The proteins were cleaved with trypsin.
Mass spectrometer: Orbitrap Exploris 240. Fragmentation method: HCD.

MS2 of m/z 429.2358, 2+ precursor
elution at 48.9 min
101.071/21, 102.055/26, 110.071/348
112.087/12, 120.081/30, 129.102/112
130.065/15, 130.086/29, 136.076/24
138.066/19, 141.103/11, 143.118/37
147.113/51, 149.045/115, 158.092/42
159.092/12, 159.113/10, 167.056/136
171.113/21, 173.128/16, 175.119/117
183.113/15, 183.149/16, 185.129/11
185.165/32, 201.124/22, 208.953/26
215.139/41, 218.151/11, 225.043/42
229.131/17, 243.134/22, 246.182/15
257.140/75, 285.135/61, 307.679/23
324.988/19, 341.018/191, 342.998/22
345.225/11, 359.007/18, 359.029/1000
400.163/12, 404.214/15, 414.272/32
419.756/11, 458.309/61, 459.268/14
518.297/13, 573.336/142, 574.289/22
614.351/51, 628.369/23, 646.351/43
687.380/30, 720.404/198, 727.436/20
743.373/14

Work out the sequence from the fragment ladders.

The 2+ precursor at m/z 429.2358 corresponds to a neutral mass of 856.457 Da.

Starting from water plus a proton (19.018), the y series reads from the C-terminus:
y1 175.119: +156.101 = R
y3 345.225: +170.106 = a gap that could be A + V, or G + L/I
y4 458.309: +113.084 = L/I
y5 573.336: +115.027 = D
y6 720.404: +147.068 = F
Delta mass, final y ion to intact peptide (MH+): 137.06 = H

In the b series, reading runs from the N-terminus and begins at a proton (1.007):
b2 285.135: +284.128 = a gap that could be F + H
b3 400.163: +115.028 = D

The steps fix HFDL[gap 170.106]R, where a mass stands for residues that they leave open. Read L as L or I.

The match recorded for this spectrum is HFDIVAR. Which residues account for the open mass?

VA accounts for the 170.106 gap (calc. 170.106).
Total: 856.456 Da calculated, 856.457 Da from the precursor.

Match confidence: 98%
Fragment annotation: y1 = 175.119, y3 = 345.225, y4 = 458.309, y5 = 573.336, y6 = 720.404, b2 = 285.135, b3 = 400.163, y1-NH3 = 158.092, y2-NH3 = 229.131, a2 = 257.140, imm(H) = 110.071, imm(R-NH3) = 112.087, imm(F) = 120.081